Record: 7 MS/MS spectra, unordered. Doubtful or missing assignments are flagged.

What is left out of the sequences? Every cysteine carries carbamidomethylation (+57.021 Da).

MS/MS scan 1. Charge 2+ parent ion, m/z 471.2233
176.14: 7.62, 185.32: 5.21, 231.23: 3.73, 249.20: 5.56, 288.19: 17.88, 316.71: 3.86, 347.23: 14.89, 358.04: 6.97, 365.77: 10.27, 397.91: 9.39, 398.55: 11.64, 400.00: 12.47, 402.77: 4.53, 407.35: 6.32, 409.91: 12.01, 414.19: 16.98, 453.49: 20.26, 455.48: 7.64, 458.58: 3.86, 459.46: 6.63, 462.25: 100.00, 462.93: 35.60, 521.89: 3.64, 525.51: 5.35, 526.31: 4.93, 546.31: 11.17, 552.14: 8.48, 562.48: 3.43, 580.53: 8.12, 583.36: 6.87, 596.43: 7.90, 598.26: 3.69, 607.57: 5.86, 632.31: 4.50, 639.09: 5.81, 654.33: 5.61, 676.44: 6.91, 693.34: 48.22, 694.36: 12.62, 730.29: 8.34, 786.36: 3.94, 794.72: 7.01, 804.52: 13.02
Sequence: FTM[Oxidation]EEIR - 80%
Annotation: y2 at 288.19, y4 at 546.31, y5 at 693.34, y5++ at 347.23, y6++ at 397.91, b2 at 249.20, b5 at 654.33, y5-NH3 at 676.44, b2-H2O at 231.23, precursor-H2O++ at 462.25, y5 13C at 694.36

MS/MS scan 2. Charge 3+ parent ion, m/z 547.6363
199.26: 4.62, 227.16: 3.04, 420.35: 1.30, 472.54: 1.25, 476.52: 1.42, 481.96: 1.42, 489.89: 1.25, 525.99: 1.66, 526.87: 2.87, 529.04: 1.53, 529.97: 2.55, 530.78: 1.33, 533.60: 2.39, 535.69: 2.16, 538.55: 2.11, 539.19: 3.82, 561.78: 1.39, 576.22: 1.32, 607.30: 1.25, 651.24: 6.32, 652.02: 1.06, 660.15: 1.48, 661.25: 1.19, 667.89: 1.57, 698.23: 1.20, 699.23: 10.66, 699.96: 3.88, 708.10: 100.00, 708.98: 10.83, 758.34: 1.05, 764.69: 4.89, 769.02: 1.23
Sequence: unknown

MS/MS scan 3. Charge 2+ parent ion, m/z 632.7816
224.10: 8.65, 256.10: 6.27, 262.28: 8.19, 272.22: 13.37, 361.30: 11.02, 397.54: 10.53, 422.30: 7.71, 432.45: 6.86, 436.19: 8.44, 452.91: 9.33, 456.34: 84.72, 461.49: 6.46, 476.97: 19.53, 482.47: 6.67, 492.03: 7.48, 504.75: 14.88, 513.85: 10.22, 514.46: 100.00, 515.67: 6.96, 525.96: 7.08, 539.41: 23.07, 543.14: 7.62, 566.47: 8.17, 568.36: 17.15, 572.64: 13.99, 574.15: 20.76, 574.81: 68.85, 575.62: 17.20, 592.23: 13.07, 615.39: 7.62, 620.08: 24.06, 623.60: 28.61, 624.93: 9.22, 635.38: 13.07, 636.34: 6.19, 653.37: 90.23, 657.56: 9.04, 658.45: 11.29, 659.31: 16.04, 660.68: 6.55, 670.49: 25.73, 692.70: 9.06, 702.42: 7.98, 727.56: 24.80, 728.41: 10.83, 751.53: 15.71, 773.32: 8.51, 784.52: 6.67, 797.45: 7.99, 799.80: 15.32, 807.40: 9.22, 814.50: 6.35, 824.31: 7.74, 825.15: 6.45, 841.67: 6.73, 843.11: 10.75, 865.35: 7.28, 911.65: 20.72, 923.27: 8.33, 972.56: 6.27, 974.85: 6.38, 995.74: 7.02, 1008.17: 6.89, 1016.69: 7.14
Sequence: AS[Phospho]DPSGGVPLER - 95%
PTMs: phosphorylation on S2 | Formula: C49H82N15O22P
Annotation: y4 at 514.46, y6 at 670.49, y7 at 727.56, y8 at 814.50, y9 at 911.65, y9++ at 456.34, y10++ at 513.85, b8 at 751.53, y8-NH3 at 797.45, b3-H3PO4 at 256.10, b8-H3PO4 at 653.37, y7 13C at 728.41

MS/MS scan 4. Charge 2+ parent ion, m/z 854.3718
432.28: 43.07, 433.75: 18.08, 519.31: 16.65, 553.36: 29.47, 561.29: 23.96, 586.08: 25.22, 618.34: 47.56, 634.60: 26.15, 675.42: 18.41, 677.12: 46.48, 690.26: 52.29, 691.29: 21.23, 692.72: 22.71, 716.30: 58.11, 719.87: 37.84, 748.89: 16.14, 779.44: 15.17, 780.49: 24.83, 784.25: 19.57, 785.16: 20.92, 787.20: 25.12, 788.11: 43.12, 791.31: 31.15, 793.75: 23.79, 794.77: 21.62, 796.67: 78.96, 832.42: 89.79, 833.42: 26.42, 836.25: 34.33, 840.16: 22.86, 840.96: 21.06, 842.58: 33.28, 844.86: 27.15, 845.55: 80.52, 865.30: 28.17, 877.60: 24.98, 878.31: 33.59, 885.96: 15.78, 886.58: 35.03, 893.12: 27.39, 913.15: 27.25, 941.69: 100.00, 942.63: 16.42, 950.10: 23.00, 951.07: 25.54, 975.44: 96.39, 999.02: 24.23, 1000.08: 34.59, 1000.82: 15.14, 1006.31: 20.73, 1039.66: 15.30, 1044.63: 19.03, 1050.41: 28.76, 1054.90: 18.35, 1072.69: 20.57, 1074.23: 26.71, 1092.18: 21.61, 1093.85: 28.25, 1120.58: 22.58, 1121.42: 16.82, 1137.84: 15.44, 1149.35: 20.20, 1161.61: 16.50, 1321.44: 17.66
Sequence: no peptide assigned

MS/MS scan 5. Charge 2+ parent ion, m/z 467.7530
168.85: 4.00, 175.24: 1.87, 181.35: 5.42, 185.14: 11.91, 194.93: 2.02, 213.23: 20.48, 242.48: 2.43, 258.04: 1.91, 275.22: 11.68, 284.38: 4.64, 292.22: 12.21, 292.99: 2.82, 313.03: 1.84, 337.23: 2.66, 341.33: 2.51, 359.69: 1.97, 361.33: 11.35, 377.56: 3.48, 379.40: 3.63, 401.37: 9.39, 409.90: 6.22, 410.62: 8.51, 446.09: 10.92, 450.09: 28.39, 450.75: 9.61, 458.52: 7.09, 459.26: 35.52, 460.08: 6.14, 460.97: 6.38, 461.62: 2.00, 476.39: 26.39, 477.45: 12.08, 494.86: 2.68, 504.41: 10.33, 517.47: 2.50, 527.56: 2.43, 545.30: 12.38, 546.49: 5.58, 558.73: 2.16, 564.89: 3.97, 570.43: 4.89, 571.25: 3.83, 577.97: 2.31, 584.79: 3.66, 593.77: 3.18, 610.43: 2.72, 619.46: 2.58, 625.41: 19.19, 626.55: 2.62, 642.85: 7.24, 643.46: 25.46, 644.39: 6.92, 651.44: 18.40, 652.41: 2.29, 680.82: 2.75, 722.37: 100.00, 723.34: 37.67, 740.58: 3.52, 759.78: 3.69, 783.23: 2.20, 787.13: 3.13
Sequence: LVAFDNQK - 60%
Annotation: y2 at 275.22, y4 at 504.41, y5 at 651.44, y6 at 722.37, b2 at 213.23, b3 at 284.38, b6-NH3 at 643.46, a2 at 185.14, b6-NH3 13C at 644.39, y5 13C at 652.41, y6 13C at 723.34

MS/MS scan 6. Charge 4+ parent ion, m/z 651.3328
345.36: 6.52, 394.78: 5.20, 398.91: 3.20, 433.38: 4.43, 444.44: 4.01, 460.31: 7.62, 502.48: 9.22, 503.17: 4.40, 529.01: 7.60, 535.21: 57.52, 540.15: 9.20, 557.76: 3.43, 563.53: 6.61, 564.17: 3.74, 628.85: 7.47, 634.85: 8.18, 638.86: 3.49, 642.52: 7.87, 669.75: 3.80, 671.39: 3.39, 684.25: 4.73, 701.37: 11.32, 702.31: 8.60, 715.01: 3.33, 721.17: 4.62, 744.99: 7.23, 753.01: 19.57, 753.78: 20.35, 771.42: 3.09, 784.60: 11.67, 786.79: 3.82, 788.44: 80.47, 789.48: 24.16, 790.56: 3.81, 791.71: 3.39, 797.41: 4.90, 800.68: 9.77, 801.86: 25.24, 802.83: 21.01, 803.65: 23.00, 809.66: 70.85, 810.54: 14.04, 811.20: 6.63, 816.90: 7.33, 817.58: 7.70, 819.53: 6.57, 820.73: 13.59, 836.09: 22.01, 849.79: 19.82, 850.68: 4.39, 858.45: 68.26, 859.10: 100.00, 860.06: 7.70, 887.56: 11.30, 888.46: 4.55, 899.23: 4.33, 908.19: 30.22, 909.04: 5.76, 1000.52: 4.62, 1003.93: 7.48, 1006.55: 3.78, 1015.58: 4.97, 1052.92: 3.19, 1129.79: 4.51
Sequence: unidentified

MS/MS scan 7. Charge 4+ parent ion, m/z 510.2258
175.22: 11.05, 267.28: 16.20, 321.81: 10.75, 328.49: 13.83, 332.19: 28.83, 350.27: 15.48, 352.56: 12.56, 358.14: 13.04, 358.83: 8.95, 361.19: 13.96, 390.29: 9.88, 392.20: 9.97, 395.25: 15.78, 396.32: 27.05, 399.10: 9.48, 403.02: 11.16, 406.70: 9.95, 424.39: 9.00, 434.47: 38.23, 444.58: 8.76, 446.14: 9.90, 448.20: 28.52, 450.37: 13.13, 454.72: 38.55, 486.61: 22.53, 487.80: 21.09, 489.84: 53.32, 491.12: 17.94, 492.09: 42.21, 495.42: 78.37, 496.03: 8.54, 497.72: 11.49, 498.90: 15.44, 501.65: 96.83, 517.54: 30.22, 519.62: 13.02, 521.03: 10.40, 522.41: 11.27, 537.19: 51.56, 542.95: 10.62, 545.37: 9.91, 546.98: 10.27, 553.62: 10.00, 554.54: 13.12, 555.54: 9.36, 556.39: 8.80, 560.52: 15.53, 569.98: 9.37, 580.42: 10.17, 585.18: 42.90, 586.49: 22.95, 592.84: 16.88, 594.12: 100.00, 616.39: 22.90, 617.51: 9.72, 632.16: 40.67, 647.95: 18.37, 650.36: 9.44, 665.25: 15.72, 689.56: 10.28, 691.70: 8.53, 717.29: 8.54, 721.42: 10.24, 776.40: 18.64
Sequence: no confident match

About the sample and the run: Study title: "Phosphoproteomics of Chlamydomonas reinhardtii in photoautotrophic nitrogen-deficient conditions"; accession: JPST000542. The study asks which phosphorylation events depend on the kinase TAR1 in Chlamydomonas reinhardtii under photoautotrophic nitrogen-deficient conditions with air containing 5% CO2. Wild type, the tar1-1 mutant and a third line (C1, probably a complemented line) were sampled at 0, 0.5 and 6 h, with four replicates each, for phosphoproteomics. Enzyme: trypsin. The data come from LTQ Orbitrap. The fragment scans are low resolution (about ±0.5 m/z).